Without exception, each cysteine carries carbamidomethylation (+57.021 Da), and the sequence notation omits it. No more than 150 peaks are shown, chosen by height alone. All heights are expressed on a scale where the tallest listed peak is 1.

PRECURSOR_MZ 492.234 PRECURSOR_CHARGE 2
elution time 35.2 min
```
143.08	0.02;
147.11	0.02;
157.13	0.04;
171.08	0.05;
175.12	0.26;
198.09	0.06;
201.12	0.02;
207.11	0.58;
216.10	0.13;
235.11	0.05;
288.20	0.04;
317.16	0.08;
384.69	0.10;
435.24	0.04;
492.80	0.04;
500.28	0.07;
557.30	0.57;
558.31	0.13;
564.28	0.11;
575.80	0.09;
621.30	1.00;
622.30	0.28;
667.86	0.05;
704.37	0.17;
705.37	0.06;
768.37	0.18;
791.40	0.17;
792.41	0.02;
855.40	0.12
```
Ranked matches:
1. GASFGEM(+15.99)LR (99%)
Mods: oxidation on M7 | Share of listed intensity explained: 91% | Bonds covered: 7 of 8 | Residues whose order the peaks leave open: G1-A2
Ions assigned: {"175.12": "y1", "198.09": "b3-H2O", "207.11": "SF-CO internal", "216.10": "b3", "235.11": "SF internal", "288.20": "y2", "384.69": "y6^2", "435.24": "y3", "500.28": "y4-CH4SO", "557.30": "y5-CH4SO", "558.31": "y5-CH4SO isotope", "564.28": "y4", "621.30": "y5", "622.30": "y5 isotope", "704.37": "y6-CH4SO", "705.37": "y6-CH4SO isotope", "768.37": "y6", "791.40": "y7-CH4SO", "792.41": "y7-CH4SO isotope", "855.40": "y7"}

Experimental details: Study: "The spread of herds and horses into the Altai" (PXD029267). The sample: organism: Homo sapiens; material: dental calculus (ancient). Cleavage enzyme: trypsin. The instrument used was Q Exactive HF.